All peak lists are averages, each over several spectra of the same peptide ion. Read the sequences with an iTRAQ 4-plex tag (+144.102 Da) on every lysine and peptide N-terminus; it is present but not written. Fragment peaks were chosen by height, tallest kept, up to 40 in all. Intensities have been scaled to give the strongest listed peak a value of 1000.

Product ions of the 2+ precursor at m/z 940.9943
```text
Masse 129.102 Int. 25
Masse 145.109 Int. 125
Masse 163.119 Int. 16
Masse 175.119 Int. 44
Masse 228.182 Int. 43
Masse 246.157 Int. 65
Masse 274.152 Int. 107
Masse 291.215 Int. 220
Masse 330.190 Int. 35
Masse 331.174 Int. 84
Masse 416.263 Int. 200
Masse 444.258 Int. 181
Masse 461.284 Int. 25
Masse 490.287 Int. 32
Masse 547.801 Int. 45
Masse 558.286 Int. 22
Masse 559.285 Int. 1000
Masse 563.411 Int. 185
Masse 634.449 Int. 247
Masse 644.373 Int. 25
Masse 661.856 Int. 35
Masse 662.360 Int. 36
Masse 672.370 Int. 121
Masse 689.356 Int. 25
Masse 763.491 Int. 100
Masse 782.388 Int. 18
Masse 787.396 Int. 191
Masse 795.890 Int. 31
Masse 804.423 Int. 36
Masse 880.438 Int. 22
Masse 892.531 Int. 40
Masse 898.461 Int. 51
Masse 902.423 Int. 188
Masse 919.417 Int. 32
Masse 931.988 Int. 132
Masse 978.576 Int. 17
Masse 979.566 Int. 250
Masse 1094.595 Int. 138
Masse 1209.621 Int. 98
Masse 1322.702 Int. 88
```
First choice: EGLDIDDSEEAKK [high, 99%]
Modifications: only the fixed ones
Molecular formula: C71[13C]9H133N18[15N]3O30
Monoisotopic mass: 1879.9740 Da
Order not fixed by the main ion series: none
What each peak is:
145.109 → cleaved tag
246.157 → a1
274.152 → b1
291.215 → y1
331.174 → b2
416.263 → a3
444.258 → b3
490.287 → y6^2+
547.801 → y7^2+
559.285 → b4
563.411 → y2
634.449 → y3
644.373 → a5
661.856 → y9^2+
662.360 → y9^2+ iso1
672.370 → b5
763.491 → y4
787.396 → b6
795.890 → b12^2+
804.423 → y12^2+
892.531 → y5
902.423 → b7
931.988 → precursor-H2O^2+
979.566 → y6
1094.595 → y7
1209.621 → y8
1322.702 → y9

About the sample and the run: Sample from Plasmodium falciparum. Peptides were fragmented with HCD.